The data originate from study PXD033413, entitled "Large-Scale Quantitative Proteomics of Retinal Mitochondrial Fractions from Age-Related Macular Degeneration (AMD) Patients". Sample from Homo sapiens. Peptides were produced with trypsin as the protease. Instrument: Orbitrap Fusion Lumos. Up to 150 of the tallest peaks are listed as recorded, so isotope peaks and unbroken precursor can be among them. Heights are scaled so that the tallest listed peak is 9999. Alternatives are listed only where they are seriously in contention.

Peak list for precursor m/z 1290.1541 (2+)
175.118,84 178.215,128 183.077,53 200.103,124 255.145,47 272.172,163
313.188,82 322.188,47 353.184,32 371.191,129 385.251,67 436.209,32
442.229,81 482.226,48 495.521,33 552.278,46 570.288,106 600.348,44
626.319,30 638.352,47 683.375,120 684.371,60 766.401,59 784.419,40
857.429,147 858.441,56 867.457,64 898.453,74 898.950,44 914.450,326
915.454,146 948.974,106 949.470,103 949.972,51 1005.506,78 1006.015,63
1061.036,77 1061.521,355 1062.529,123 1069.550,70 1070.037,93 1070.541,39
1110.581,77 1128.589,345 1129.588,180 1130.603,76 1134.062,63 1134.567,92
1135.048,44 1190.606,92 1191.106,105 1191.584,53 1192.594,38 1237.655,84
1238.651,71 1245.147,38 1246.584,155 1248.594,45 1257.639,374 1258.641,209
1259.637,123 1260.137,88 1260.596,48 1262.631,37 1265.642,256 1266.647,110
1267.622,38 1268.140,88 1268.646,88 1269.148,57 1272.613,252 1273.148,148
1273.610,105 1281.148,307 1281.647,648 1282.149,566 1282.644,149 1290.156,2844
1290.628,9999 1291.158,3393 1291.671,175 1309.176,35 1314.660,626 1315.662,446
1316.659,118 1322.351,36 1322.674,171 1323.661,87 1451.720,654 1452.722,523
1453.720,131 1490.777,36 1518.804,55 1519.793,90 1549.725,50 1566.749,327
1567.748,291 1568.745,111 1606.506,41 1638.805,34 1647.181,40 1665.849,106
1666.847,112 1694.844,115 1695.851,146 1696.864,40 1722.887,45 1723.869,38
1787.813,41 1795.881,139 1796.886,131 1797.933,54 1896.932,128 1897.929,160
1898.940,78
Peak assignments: 175.118: y1 +R; 272.172: y2 +P; 385.251: y3 +L; 600.348: y5 +SQ; 857.429: y7 +PC(cam); 914.450: y8 +G; 1061.521: y9 +F; 1257.639: y11 +PV; 1314.660: y12 +G; 1451.720: y13 +H; 1566.749: y14 +D; 1694.844: y15 +K; 1795.881: y16 +T; 898.453: y16 2+; 1896.932: y17 +T; 948.974: y17 2+; 1005.506: y18 2+ +L; 1069.550: y19 2+ +Q; 1134.062: y20 2+ +E; 1190.606: y21 2+ +L; 200.103: b2 +AQ; 313.188: b3 +L; 442.229: b4 +E; 570.288: b5 +Q; 683.375: b6 +L; 784.419: b7 +T; 1128.589: b10 +TKD; 1265.642: b11 +H; 1322.674: b12 +G; 1518.804: b14 +PV; 1665.849: b15 +F; 1722.887: b16 +G; 255.145: y2-NH3; 1549.725: y14-NH3; 1061.036: y19-NH3 2+; 183.077: b2-NH3; 552.278: b5-H2O; 766.401: b7-H2O; 867.457: b8-H2O; 1110.581: b10-H2O; 1237.655: a11; 1281.148: prec-H2O 2+; 1281.647: prec-NH3 2+; 1290.156: prec 2+; 353.184: internal QLE-H2O; 371.191: internal QLE; 898.950: y16 2+ isotope; 915.454: y8 isotope; 949.470: y17 2+ isotope; 949.972: y17 2+ 2nd isotope; 1006.015: y18 2+ isotope; 1062.529: y9 isotope; 1129.588: b10 isotope; 1134.567: y20 2+ isotope; 1191.106: y21 2+ isotope; 1238.651: a11 isotope; 1258.641: y11 isotope; 1259.637: y11 2nd isotope; 1266.647: b11 isotope; 1282.149: prec-NH3 2+ isotope; 1282.644: prec-NH3 2+ 2nd isotope; 1315.662: y12 isotope; 1316.659: y12 2nd isotope; 1452.722: y13 isotope; 1453.720: y13 2nd isotope; 1567.748: y14 isotope; 1568.745: y14 2nd isotope; 1666.847: b15 isotope; 1695.851: y15 isotope; 1696.864: y15 2nd isotope; 1796.886: y16 isotope; 1897.929: y17 isotope; 1898.940: y17 2nd isotope
Interpretation: AQLEQLTTKDHGPVFGPC(cam)SQLPR [confident]
Mods: carbamidomethylation on C18
Elemental formula: C112H179N33O35S
Precursor mass error: -1.0 ppm
Bond coverage: 18 of 22
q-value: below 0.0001
Source protein: Retinaldehyde-binding protein 1 (RLBP1, P12271)
Position in protein: 20-42
Measured neutral mass: 2578.294 Da
Order not shown by the fragments: A1-Q2, P13-V14, P17-C18, S19-Q20